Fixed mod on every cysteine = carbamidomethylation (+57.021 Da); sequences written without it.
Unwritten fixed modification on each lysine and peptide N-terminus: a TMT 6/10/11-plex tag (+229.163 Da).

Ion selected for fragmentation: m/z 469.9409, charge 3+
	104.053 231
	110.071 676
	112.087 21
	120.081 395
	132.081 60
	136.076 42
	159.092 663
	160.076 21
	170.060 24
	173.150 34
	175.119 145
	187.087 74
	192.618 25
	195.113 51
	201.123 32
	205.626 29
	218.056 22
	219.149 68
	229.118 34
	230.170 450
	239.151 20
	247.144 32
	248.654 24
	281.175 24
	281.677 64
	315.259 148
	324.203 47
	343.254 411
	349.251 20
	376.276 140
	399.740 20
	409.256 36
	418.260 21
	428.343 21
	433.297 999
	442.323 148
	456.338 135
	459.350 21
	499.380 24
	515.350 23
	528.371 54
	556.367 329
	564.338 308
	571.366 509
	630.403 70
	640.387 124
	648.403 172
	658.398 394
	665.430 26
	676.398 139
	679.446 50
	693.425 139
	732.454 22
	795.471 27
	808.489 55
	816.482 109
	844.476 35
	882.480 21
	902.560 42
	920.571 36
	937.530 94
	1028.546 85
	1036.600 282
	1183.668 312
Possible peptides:
  LIDSWMGK (firm)
Chemical formula: C59[13C]8H108N12[15N]2O16S; Monoisotopic mass: 1406.7998 Da; Precursor error: +0.8 ppm; Intensity explained: 54%; Backbone bonds with an ion: 7 of 7; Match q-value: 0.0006; Organism: Homo sapiens; Precursor neutral mass: 1406.801 Da
Annotation:
- 376.276: y1 +K
- 433.297: y2 +G
- 564.338: y3 +M
- 343.254: b1 +L
- 456.338: b2 +I
- 571.366: b3 +D
- 658.398: b4 +S
- 844.476: b5 +W
- 640.387: b4-H2O
- 315.259: a1
- 428.343: a2
- 630.403: a4
- 816.482: a5
- 201.123: int ID-CO
- 229.118: int ID
- 104.053: imm. M
- 159.092: imm. W
- 230.170: intact tag

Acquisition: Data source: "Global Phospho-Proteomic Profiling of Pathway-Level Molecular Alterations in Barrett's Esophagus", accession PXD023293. This one is from Homo sapiens. Recorded for this sample: material: esophageal biopsy; multiplexed: Barrett's esophagus, paired adjacent normal and non-Barrett's control biopsies. Enzyme: trypsin. For these measurements the instrument was Q Exactive HF-X. Fragment m/z values are singly charged equivalents where a charge could be assigned, and as recorded otherwise.